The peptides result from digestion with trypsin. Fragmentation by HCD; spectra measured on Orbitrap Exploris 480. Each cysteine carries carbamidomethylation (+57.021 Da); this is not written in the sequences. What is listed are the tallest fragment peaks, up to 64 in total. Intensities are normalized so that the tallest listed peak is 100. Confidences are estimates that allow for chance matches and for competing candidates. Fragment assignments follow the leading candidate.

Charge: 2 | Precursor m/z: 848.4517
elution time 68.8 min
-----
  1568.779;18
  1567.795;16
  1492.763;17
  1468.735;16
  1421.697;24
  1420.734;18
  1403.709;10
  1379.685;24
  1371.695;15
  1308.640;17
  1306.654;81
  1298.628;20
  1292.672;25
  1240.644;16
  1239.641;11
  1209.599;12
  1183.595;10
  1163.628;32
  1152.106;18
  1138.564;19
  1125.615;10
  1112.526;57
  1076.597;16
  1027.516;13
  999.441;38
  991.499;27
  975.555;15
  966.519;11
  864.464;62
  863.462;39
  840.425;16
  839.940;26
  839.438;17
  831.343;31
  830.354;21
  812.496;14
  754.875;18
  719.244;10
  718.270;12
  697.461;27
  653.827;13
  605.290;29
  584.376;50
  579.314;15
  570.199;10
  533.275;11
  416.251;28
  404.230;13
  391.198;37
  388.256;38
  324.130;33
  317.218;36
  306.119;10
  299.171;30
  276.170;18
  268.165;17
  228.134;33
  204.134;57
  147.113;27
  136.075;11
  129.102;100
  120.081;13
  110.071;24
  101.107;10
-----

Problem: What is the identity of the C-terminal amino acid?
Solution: The residue is lysine (K).

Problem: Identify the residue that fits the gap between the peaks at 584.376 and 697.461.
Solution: Gap of 113.085 observed, consistent with residue mass 113.084 for leucine or isoleucine (L/I).

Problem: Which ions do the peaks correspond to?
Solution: 147.11: y1 +K | 204.13: y2 +G | 317.22: y3 +L | 388.26: y4 +A | 584.38: y6 +PV | 697.46: y7 +L | 975.56: y9 +YD | 1076.60: y10 +T | 1163.63: y11 +S | 1292.67: y12 +E | 1420.73: y13 +Q | 1567.80: y14 +F | 276.17: b2 +KF | 404.23: b3 +Q | 533.28: b4 +E | 999.44: b8 | 1112.53: b9 +L | 605.29: b10(2+) +P | 1308.64: b11 +V | 1379.69: b12 +A | 1492.76: b13 +L | 129.10: y1-H2O | 1403.71: y13-NH3 | 101.11: a1 | 839.44: p-H2O(2+) | 839.94: p-NH3(2+) | 268.17: int(PVA) | 120.08: immonium F | 136.08: immonium Y

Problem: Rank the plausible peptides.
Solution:
#1 KFQESTYDLPVALGK (confidence 0.99)
Apparently also in the isolation window: KFDPAFGGEQQGIFR/2 at m/z 848.93, with 391.20: b3 | 991.50: y9 | 1138.56: y10 | 1209.60: y11 | 1306.65: y12